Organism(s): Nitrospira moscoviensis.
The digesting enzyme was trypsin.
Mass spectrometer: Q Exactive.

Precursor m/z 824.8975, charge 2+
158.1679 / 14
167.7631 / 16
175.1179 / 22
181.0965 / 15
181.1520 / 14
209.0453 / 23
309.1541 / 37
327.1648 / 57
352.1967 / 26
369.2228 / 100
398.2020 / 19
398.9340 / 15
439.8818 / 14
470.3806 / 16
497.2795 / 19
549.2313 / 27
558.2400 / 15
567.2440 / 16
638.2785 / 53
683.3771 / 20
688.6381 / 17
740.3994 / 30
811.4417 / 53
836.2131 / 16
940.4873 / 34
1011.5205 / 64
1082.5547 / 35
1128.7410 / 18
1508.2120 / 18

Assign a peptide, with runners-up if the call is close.
[-17.0265]-QEPTQAAEAGSVQPPR
Match probability: 99%

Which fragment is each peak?
369.2228 y3 | 1011.5205 y10 | 327.1648 internal PTQ | 811.4417 y8 | 638.2785 b6 | 309.1541 internal PTQ-H2O | 1082.5547 y11 | 940.4873 y9 | 740.3994 y7 | 549.2313 b5-H2O | 352.1967 y3-NH3 | 175.1179 y1 | 683.3771 y6 | 398.2020 internal PTQA | 497.2795 y4 | 567.2440 b5

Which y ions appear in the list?
y1, y3, y4, y6, y7, y8, y9, y10 and y11.

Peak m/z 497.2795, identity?
The m/z 497.2795 peak is y4, meaning the last 4 residues (QPPR), charge 1+.

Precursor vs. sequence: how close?
The expected m/z is 824.8999, making the error -2.9 ppm.